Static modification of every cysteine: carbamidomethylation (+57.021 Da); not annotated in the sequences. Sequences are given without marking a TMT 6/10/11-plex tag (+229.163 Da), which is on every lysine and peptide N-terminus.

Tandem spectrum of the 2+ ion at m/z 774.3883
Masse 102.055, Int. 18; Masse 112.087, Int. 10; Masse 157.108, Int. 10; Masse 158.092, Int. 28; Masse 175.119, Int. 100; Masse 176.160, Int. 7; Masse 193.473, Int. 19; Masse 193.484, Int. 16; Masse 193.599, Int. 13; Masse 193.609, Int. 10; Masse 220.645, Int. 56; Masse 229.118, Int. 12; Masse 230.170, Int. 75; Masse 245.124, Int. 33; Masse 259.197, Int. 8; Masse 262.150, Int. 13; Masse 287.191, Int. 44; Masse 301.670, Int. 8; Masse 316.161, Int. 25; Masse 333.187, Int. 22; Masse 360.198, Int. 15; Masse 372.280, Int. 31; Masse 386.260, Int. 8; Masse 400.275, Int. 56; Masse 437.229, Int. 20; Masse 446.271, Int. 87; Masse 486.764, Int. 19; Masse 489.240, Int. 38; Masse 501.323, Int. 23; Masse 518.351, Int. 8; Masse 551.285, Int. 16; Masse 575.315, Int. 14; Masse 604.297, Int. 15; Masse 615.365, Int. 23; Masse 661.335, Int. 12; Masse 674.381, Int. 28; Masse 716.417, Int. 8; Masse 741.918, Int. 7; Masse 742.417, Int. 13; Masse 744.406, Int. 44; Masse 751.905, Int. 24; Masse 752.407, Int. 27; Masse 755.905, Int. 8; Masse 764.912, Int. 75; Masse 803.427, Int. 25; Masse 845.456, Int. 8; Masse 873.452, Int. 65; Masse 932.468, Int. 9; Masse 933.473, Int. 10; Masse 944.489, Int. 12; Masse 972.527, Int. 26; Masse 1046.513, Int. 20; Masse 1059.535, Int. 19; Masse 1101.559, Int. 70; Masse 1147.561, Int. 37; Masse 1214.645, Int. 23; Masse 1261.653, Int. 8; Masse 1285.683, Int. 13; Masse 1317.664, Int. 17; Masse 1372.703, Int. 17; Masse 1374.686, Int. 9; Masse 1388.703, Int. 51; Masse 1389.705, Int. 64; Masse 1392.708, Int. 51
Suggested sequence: MQDNILDEGQR (probable, 90%)
Theoretical neutral mass: 1546.7612 Da
Cleavages seen: 4 of 10
Protein match: DUF47 family protein (DQK91_16095, A0A6P1ZH52)
Precursor neutral mass: 1546.762 Da
Residues whose order the peaks leave open: M1-D3, N4-D7, G9-Q10
Peak assignments: 102.055 imm E | 112.087 imm R-NH3 | 157.108 y1-H2O | 158.092 y1-NH3 | 175.119 y1 | 230.170 intact tag | 360.198 y3 | 489.240 y4 | 604.297 b3 | 1059.535 b7
Probably co-isolated: GLTNEEVEIASR (2+, m/z 773.92): 262.150 y2 | 333.187 y3 | 400.275 b2 | 446.271 y4 | 501.323 b3 | 575.315 y5 | 615.365 b4 | 674.381 y6 | 744.406 b5 | 803.427 y7 | 873.452 b6 | 932.468 y8 | 1046.513 y9 | 1101.559 b8 | 1147.561 y10 | 1214.645 b9 | 1285.683 b10

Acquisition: Taxonomy: Oceanidesulfovibrio marinus. Conditions of this sample: run type: fraction series; strain: CS1; material: cells. Enzyme: trypsin. Fragmentation was carried out by HCD, with Q Exactive Plus as the instrument.